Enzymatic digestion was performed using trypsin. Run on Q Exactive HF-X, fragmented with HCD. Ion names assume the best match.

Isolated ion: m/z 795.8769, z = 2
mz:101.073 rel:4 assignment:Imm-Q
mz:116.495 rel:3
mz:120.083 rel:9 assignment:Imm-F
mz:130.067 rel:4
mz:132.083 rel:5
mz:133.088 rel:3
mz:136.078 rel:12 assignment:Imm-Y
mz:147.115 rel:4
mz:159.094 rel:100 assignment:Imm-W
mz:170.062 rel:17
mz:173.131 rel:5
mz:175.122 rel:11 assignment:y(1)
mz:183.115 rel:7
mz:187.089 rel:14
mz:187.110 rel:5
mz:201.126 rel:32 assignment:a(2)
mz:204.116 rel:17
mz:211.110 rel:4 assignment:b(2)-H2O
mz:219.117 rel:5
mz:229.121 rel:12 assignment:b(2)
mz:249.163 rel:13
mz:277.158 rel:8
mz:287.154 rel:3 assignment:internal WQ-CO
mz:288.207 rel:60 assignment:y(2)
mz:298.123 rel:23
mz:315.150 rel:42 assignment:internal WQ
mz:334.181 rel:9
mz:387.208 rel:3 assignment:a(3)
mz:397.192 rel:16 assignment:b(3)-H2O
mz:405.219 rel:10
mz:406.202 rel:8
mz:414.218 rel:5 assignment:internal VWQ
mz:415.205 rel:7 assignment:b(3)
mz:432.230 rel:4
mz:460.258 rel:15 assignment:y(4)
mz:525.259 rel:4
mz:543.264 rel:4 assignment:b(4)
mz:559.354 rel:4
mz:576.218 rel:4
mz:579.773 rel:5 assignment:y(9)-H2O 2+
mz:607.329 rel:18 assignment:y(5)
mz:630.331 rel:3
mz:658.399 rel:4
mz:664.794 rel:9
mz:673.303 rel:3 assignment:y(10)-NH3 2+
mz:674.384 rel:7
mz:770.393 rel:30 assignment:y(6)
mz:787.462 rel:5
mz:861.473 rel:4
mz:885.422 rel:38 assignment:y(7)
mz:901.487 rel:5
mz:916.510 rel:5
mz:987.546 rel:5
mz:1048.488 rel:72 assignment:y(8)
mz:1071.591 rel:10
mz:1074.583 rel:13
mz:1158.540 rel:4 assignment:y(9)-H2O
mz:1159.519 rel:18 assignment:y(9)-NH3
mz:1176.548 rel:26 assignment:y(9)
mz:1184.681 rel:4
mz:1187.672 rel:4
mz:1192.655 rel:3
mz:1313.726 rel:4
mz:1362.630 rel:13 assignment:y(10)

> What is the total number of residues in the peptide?
12 amino acid residues.

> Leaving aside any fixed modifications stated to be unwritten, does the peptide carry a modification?
Nope.

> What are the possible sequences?
EVWQYDYFGDLR
Posterior probability: 0.99
Also possible: -

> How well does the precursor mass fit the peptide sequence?
Using the theoretical m/z of 795.8648, one obtains an error of +15.2 ppm.

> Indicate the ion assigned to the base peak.
What appears at m/z 159.094 is Imm-W, namely the immonium ion of tryptophan.